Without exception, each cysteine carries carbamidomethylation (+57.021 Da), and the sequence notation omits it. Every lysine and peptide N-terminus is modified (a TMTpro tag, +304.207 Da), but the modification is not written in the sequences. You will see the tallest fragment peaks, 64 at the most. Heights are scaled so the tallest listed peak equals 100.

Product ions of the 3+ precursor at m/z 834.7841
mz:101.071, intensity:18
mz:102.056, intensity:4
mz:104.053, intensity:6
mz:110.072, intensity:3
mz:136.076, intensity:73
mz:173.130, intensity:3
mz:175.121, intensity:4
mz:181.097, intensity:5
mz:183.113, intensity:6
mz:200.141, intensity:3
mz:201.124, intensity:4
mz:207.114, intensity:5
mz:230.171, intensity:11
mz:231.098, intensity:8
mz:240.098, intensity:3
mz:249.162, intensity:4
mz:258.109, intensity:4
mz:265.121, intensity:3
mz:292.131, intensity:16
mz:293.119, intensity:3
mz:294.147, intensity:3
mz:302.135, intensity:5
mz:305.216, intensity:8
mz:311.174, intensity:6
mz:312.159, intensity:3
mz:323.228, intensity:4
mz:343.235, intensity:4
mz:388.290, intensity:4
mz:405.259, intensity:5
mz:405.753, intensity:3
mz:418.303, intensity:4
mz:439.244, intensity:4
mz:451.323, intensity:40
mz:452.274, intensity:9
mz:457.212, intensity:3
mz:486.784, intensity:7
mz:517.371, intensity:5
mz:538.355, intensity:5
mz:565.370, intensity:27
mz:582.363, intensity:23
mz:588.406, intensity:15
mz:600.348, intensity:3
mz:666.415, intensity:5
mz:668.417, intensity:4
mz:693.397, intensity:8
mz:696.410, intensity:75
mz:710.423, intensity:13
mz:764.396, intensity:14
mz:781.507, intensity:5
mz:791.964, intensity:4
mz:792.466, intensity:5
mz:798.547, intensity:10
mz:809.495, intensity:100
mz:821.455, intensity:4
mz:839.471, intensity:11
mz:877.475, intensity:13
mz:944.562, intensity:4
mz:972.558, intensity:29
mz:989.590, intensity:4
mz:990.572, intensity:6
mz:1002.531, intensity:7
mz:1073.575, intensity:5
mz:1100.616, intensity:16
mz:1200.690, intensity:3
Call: FLMLYQVTEAYEQMK
P(correct): 0.99
Lower-ranked matches: n/a
Modifications: only the fixed ones
Formula: C103[13C]14H182N20[15N]4O31S2
Mass error: +4.4 ppm
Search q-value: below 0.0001
Source protein: Inactive ubiquitin thioesterase OTULINL (Otulinl, Q3TVP5)
Location: 242-256
Protein's organism: Mus musculus
Neutral mass: 2501.330 Da
Residues the ladder does not order: F1-L2, V7-E9
Identified fragments:
451.32  y1
582.36  y2
710.42  y3
839.47  y4
1002.53  y5
1073.58  y6
565.37  b2
696.41  b3
809.50  b4
972.56  b5
1100.62  b6
693.40  y3-NH3
821.46  y4-H2O
668.42  a3
944.56  a5
173.13  VT-CO internal
183.11  VT-H2O internal
201.12  VT internal
231.10  TE internal
240.10  EQ-H2O internal
258.11  EQ internal
292.13  YQ internal
302.14  TEA internal
101.07  immonium Q
102.06  immonium E
104.05  immonium M
136.08  immonium Y
305.22  tag ion

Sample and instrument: Biological source: Mus musculus. Experimental condition: material: medial prefrontal cortex. For digestion, trypsin was used. For these measurements the instrument was Orbitrap Fusion Lumos.